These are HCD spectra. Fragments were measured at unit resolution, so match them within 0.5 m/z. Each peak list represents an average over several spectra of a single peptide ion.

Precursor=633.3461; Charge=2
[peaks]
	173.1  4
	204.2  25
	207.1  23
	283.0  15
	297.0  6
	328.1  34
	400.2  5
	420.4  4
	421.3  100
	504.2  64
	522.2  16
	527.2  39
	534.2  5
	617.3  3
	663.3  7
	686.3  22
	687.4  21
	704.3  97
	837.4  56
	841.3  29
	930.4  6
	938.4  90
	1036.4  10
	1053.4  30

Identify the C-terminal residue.
K = lysine.

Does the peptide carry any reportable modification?
The answer is no.

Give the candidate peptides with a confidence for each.
IVDPHTVSVNGK, 0.99

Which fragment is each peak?
204.2 is y2 +GK | 504.2 is y5 +SVN | 704.3 is y7 +TV | 841.3 is y8 +H | 421.3 is y8²⁺ | 938.4 is y9 +P | 1053.4 is y10 +D | 527.2 is y10²⁺ | 328.1 is b3 +IVD | 663.3 is b6 +PHT | 400.2 is y4-NH3 | 686.3 is y7-H2O | 1036.4 is y10-NH3 | 930.4 is b9-H2O | 534.2 is a5

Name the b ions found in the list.
b3 and b6.

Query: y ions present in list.
y2, y5, y7, y8, y9 and y10.